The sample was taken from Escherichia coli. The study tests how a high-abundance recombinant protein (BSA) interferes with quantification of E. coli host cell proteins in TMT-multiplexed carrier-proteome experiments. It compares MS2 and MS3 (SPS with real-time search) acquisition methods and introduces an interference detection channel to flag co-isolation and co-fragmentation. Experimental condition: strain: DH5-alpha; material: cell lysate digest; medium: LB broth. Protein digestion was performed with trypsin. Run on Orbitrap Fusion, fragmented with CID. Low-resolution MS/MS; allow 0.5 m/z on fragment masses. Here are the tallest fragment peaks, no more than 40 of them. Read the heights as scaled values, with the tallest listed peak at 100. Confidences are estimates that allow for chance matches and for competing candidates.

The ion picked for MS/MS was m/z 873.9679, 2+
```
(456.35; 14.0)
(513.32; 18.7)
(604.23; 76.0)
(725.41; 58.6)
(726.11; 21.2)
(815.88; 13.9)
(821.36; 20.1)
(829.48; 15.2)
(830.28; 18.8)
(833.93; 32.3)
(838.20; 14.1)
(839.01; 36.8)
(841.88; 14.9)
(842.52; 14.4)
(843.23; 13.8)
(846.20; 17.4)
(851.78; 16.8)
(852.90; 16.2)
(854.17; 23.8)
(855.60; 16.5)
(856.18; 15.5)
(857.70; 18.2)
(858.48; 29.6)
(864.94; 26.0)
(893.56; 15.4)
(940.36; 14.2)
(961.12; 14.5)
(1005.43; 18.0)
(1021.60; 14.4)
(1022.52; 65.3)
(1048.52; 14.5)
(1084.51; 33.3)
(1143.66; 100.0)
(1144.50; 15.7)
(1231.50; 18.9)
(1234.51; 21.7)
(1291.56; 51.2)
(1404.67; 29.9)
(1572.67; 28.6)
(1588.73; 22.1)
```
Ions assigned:
m/z 604.23: y5
m/z 1022.52: y9
m/z 1234.51: y11 +PD
m/z 1291.56: y12 +G
m/z 1404.67: y13 +L
m/z 456.35: b2 +(tmt)-LL
m/z 513.32: b3 +G
m/z 725.41: b5 +PD
m/z 1143.66: b9
m/z 1572.67: b13
m/z 1005.43: y9-NH3
m/z 864.94: p-H2O 2+
m/z 1144.50: b9 isotope
Candidate: (tmt)-LLGPDVGFDSINDR (prob. 0.90)
Mods: a TMT 6/10/11-plex tag on the N-terminus
Elemental formula: C74[13C]4H124N19[15N]O25
Theoretical neutral mass: 1745.9151 Da
Error: +3.5 ppm
Backbone bonds with an ion: 6 of 13
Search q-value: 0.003
Source protein: Uronate isomerase (uxaC, Q8XAI7)
Location: 311-324
Measured neutral mass: 1745.921 Da